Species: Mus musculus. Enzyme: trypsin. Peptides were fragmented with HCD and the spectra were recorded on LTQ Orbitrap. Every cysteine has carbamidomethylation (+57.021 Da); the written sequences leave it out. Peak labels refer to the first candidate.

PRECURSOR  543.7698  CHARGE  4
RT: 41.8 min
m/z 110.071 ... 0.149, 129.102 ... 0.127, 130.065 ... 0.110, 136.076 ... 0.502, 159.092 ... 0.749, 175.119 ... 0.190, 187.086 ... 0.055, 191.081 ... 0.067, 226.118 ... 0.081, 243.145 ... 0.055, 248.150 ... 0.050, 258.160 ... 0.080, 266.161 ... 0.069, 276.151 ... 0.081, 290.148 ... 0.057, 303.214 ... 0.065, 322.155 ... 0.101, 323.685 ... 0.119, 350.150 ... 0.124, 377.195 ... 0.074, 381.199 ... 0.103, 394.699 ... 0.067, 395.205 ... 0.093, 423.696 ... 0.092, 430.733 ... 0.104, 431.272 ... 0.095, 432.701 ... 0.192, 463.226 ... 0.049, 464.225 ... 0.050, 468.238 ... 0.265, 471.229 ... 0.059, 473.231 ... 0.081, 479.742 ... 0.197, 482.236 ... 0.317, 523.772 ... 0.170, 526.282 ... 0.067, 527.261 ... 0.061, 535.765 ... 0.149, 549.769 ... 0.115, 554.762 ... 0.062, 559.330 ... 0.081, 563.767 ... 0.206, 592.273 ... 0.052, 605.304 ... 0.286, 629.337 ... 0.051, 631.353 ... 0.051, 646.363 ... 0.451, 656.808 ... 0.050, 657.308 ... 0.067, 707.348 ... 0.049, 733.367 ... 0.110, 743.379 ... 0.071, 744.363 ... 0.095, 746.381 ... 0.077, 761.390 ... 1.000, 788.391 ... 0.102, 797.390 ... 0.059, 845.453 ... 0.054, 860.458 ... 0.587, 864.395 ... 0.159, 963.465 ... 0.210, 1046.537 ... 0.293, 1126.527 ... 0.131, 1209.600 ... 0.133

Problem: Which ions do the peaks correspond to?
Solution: 175.119 -> y_1 | 303.214 -> y_2 | 431.272 -> y_3 | 559.330 -> y_4 | 646.363 -> y_5 | 323.685 -> y_5 2+ | 761.390 -> y_6 | 381.199 -> y_6 2+ | 860.458 -> y_7 | 430.733 -> y_7 2+ | 1046.537 -> y_8 | 523.772 -> y_8 2+ | 1209.600 -> y_9 | 605.304 -> y_9 2+ | 797.390 -> y_15 2+ | 266.161 -> b_2 | 395.205 -> b_3 | 290.148 -> b_5 2+ | 864.395 -> b_10 | 432.701 -> b_10 2+ | 963.465 -> b_11 | 482.236 -> b_11 2+ | 1126.527 -> b_12 | 563.767 -> b_12 2+ | 656.808 -> b_13 2+ | 471.229 -> b_14 3+ | 629.337 -> y_5-NH3 | 743.379 -> y_6-H2O | 744.363 -> y_6-NH3 | 788.391 -> y_15-H2O 2+ | 248.150 -> b_2-H2O | 377.195 -> b_3-H2O | 423.696 -> b_10-H2O 2+ | 473.231 -> b_11-H2O 2+ | 554.762 -> b_12-H2O 2+ | 322.155 -> int. YW-CO | 350.150 -> int. YW | 110.071 -> imm. H | 136.076 -> imm. Y | 159.092 -> imm. W | 657.308 -> b_13 2+ M+1

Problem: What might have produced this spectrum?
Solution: HKEPSGGGGGVYWVDSQQKR
Assignment confidence: 0.99

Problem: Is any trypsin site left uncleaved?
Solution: 2, on the C-terminal side of K2 and K19.

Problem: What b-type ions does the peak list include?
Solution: b2, b3, b5, b10, b11, b12, b13 and b14.

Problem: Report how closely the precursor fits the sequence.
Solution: Theoretical m/z = 543.7700, thus error = -0.3 ppm.